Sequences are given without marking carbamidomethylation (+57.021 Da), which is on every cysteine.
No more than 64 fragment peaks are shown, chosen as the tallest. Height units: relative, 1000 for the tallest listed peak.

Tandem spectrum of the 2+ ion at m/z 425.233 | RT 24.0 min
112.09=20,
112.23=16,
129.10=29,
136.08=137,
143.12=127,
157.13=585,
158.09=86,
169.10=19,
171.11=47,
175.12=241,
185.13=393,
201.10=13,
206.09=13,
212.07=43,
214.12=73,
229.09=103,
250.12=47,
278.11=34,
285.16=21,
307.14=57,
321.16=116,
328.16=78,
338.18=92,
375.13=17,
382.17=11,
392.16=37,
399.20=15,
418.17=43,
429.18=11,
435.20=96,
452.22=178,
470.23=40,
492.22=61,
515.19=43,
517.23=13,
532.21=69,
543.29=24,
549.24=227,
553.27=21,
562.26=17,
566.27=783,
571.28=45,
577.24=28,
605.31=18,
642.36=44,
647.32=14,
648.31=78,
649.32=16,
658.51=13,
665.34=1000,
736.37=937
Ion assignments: 175.12 (y1) | 338.18 (y2) | 452.22 (y3) | 566.27 (y4) | 665.34 (y5) | 736.37 (y6) | 185.13 (b2) | 158.09 (y1-NH3) | 321.16 (y2-NH3) | 435.20 (y3-NH3) | 549.24 (y4-NH3) | 648.31 (y5-NH3) | 157.13 (a2) | 143.12 (internal AV-CO) | 171.11 (internal AV) | 201.10 (internal NN-CO) | 214.12 (internal VN) | 229.09 (internal NN) | 250.12 (internal NY-CO) | 278.11 (internal NY) | 285.16 (internal AVN) | 328.16 (internal VNN) | 392.16 (internal NNY) | 399.20 (internal AVNN) | 112.09 (imm(R-NH3)) | 136.08 (imm(Y))
Candidate peptides: {"LAVNNYR": "confident"}
Monoisotopic mass: 848.4505 Da
Backbone bonds with an ion: 6 of 6
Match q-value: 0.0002
Stretches of unproven order: none

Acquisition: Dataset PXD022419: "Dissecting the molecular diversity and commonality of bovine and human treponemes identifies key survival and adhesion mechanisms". Digestion of the proteins employed trypsin. Tandem mass spectra were obtained on Q Exactive.